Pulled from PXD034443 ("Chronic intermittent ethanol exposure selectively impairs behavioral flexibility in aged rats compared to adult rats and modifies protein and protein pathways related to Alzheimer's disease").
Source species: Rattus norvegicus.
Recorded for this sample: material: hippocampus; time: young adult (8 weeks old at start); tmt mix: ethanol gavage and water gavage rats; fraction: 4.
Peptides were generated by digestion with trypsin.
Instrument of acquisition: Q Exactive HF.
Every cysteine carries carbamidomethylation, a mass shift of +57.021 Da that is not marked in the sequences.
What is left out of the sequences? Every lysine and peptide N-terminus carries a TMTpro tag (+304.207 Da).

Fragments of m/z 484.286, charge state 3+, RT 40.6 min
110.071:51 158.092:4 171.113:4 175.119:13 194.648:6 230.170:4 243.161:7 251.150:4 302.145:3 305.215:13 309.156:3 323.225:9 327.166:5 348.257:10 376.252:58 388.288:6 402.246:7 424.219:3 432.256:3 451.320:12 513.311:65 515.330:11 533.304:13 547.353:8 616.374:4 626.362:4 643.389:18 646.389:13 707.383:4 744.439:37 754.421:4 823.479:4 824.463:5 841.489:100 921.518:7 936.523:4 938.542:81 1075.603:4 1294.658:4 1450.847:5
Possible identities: {"AHPPTQILNR": "99%"}
Modified residues: only the fixed ones
Molecular formula: C58[13C]7H108N18[15N]2O17
Theoretical neutral mass: 1449.8377 Da
Matched intensity: 83%
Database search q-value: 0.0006
Taxon: Rattus norvegicus
Observed mass: 1449.836 Da
Matched peaks:
110.071 immonium H
158.092 y1-17
175.119 y1
305.215 intact tag
309.156 internal PTQ-18
327.166 internal PTQ
348.257 a1
376.252 b1
402.246 y3
424.219 internal PPTQ
513.311 b2
515.330 y4
626.362 y5-17
643.389 y5
744.439 y6
823.479 y7-18
824.463 y7-17
841.489 y7
921.518 y8-17
936.523 b6
938.542 y8
1075.603 y9
1450.847 precursor